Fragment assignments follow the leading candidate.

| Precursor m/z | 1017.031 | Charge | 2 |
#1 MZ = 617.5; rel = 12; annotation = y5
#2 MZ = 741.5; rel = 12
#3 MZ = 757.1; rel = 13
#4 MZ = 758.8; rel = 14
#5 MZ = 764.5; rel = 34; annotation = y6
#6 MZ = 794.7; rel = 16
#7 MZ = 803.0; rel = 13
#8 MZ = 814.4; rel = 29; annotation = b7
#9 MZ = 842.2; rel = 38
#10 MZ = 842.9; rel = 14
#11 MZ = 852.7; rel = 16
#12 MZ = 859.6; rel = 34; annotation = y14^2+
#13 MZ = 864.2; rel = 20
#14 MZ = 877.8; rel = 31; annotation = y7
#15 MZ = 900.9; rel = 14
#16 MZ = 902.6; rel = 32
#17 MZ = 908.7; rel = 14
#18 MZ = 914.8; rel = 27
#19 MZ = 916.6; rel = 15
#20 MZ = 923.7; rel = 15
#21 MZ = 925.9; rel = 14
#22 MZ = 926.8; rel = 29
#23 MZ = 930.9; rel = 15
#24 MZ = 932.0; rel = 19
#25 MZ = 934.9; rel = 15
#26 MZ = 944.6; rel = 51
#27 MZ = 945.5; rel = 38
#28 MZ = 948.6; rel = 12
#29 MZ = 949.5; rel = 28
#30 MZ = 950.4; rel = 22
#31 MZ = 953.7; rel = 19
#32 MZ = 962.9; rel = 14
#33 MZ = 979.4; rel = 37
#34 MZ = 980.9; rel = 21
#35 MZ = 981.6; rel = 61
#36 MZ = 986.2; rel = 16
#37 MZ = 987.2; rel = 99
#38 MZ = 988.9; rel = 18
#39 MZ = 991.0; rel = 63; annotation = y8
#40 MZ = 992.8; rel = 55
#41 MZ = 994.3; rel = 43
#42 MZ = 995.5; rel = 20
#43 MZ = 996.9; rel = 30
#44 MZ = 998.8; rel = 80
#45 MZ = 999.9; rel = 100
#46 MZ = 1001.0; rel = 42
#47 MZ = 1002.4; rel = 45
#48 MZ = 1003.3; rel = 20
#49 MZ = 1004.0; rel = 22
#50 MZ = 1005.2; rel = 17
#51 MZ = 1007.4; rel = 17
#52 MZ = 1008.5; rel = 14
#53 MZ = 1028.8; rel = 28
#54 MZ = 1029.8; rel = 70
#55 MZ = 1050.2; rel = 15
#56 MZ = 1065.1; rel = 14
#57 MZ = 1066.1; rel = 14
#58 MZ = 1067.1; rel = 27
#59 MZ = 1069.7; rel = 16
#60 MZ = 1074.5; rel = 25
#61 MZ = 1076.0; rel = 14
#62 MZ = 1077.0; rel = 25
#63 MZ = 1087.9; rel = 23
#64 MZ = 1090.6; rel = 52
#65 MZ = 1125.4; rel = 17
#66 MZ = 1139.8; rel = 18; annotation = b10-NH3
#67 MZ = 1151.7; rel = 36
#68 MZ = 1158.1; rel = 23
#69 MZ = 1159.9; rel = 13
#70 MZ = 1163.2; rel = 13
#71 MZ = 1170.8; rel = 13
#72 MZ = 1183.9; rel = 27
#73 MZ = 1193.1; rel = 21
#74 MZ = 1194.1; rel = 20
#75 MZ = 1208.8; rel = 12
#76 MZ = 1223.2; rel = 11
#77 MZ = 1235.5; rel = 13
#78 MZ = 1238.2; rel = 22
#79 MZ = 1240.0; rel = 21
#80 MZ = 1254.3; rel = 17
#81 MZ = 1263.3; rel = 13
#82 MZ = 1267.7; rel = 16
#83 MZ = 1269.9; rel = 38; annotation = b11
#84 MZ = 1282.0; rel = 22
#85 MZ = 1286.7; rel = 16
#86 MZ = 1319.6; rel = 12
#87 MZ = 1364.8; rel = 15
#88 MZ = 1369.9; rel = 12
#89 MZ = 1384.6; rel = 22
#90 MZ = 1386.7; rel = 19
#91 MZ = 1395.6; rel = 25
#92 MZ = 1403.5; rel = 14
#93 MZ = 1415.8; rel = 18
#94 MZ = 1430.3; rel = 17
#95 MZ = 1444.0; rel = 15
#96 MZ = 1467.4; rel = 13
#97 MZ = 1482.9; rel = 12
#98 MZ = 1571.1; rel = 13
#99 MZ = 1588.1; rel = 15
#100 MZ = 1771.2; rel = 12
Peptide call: DSLIQQEDNIIFSLIER
Assignment confidence: fairly high
Modified residues: none; Molecular formula: C89H145N23O31; Monoisotopic mass: 2032.0477 Da; Matched intensity: 11%; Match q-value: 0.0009; Measured neutral mass: 2032.047 Da

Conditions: The sample derives from Selaginella moellendorffii. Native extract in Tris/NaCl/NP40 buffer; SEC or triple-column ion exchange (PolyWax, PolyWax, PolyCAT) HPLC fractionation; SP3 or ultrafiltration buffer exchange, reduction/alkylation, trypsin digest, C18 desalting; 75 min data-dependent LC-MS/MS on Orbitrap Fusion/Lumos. Conditions of this sample: run type: fraction series; material: green tissue; extract: native protein extract, size exclusion chromatography; fraction: SEC fraction 05. enzyme=trypsin. Data acquired on Orbitrap Fusion Lumos. Low-resolution MS/MS; allow 0.5 m/z on fragment masses.